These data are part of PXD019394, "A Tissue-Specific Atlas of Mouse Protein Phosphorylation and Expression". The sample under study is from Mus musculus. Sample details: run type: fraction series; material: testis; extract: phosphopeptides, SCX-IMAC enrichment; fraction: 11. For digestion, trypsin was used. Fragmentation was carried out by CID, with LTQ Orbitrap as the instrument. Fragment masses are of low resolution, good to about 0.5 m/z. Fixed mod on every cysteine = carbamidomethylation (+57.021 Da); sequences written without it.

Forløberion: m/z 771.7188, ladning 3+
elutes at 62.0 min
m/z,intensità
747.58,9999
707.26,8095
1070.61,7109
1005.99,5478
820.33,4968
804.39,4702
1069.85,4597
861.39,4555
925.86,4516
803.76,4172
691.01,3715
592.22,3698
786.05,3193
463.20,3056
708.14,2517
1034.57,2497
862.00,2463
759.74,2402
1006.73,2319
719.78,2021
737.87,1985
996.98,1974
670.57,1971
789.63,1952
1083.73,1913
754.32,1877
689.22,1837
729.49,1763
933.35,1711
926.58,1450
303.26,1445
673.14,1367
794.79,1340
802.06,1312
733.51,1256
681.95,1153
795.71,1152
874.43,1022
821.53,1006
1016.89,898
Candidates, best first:
1) STQVPHFLLEDLLLDECGAR: probable
PTMs: only the fixed ones
Molecular formula: C101H161N27O33S
Precursor mass error: -5.4 ppm
Bonds covered: 8 of 19
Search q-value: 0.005
From protein: ATP-dependent RNA helicase DHX29 (Dhx29, Q6PGC1)
Neutral mass: 2312.135 Da
Order taken from the database: S1-L12
Interpreted peaks:
- y3, 303.26
- y4, 463.20
- y5, 592.22
- b12-H2O^2, 681.95
- y6-H2O, 689.22
- b12^2, 691.01
- y6, 707.26
- y6 13C, 708.14
- b13^2, 747.58
- b14^2, 804.39
- y7, 820.33
- y7 13C, 821.53
- b15^2, 861.39
- b16^2, 925.86
- y8, 933.35
- b17-H2O^2, 996.98
- b17^2, 1005.99
- b18^2, 1034.57
- b19^2, 1069.85